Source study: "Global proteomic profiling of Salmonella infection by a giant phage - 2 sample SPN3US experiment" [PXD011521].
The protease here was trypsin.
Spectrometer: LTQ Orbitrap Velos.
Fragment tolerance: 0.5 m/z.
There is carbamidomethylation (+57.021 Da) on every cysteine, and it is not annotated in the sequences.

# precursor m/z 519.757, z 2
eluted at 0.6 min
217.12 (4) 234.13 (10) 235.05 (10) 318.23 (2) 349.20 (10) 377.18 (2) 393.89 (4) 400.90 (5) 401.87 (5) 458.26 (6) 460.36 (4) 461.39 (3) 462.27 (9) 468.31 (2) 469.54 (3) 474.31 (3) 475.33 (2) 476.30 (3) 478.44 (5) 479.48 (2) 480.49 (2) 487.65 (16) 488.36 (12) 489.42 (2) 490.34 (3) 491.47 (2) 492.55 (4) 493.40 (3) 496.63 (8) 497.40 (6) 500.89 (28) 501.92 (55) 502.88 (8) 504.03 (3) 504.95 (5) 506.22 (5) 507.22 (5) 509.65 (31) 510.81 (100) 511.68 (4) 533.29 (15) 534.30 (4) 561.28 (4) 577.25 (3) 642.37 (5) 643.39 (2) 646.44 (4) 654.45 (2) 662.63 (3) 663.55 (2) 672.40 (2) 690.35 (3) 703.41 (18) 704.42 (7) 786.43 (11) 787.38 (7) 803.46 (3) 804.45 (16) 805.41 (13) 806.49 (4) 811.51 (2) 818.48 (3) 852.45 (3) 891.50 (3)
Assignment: M(+15.99)STGLAIDSK
Estimated probability: 50%
Competing matches: M(+15.99)STGLALDSK, 50%
Precursor neutral mass: 1037.499 Da
Peak assignments for the leading candidate: 510.81 (prec-H2O++), 703.41 (y7), 804.45 (y8), 533.29 (y5), 805.41 (b8), 488.36 (b5-H2O), 786.43 (y8-H2O), 234.13 (y2), 349.20 (y3), 235.05 (b2), 462.27 (y4), 704.42 (y7 isotope), 506.22 (b5), 534.30 (y5 isotope), 646.44 (y6), 806.49 (b8 isotope), 577.25 (b6), 690.35 (b7), 891.50 (y9), 489.42 (b5-H2O isotope), 672.40 (b7-H2O)